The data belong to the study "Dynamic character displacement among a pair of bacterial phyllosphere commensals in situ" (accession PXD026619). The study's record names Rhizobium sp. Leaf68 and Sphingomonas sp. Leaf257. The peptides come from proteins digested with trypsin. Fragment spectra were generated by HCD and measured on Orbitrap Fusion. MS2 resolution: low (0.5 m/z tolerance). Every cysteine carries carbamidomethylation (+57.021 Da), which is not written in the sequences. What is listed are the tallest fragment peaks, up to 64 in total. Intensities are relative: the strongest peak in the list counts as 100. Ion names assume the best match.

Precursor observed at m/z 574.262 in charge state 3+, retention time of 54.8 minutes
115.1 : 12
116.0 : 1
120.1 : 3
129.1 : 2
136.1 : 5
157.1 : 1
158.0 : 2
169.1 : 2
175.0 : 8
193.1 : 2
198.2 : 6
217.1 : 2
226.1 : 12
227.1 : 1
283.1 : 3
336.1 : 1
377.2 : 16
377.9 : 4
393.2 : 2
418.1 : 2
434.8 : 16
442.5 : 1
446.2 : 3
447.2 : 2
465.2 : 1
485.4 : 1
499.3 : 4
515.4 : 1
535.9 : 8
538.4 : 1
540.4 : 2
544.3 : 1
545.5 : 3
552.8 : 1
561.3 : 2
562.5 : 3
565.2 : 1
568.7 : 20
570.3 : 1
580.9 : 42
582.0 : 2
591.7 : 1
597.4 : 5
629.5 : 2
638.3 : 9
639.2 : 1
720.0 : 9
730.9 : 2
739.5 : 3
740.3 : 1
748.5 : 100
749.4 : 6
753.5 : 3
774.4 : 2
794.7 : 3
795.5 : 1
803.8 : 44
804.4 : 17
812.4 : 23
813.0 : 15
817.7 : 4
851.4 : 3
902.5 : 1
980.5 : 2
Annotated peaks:
120.1 immonium F
136.1 immonium Y
158.0 y1-NH3
175.0 y1
198.2 a2
226.1 b2
283.1 b3
377.2 y6++
434.8 y7++
446.2 b4
561.3 b5
580.9 y9++
597.4 y5
638.3 y10++
720.0 y11++
748.5 y12++
753.5 y6
803.8 y13-H2O++ or y13-NH3++
812.4 y13++
851.4 y7-NH3
980.5 y8-NH3
Proposed peptides:
1. PQGYDYEDRGFFAR | 99%
Modifications: none; Theoretical neutral mass: 1719.7641 Da; Bonds covered: 9 of 13; Measured neutral mass: 1719.764 Da; Cleavage: one end was not made by the enzyme